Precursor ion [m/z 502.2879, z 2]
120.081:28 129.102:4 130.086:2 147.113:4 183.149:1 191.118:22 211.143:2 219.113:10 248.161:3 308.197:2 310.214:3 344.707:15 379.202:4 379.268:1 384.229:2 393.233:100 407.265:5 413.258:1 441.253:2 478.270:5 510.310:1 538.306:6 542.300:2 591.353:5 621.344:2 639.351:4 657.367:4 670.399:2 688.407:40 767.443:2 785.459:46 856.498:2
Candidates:
1. FAPPLVMTK, probability 0.99
Modifications: none
Precursor mass error: +4.0 ppm
Matched intensity: 97%
Bonds covered: 8 of 8
Taxon: Cellulophaga lytica
Explained peaks:
| m/z | ion |
|---|---|
| 147.113 | y1+ |
| 248.161 | y2+ |
| 379.202 | y3+ |
| 478.270 | y4+ |
| 591.353 | y5+ |
| 688.407 | y6+ |
| 344.707 | y6++ |
| 785.459 | y7+ |
| 393.233 | y7++ |
| 856.498 | y8+ |
| 219.113 | b2+ |
| 129.102 | y1-H2O+ |
| 130.086 | y1-NH3+ |
| 670.399 | y6-H2O+ |
| 767.443 | y7-H2O+ |
| 384.229 | y7-H2O++ |
| 191.118 | a2+ |
| 183.149 | internal PL-CO |
| 211.143 | internal PL |
| 308.197 | internal PPL |
| 310.214 | internal PLV |
| 407.265 | internal PPLV |
| 441.253 | internal PLVM |
| 538.306 | internal PPLVM |
| 542.300 | internal PLVMT |
| 639.351 | internal PPLVMT |
| 120.081 | F immonium |

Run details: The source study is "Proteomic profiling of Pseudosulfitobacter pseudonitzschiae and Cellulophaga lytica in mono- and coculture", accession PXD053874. Organisms in this study: Cellulophaga lytica and Pseudosulfitobacter pseudonitzschiae. Experimental condition: material: cells from agar colonies; medium: RMAR agar (1.2% agar). The sample was digested using trypsin. The peptide ions were fragmented by HCD; the mass spectrometer was Orbitrap Exploris 480.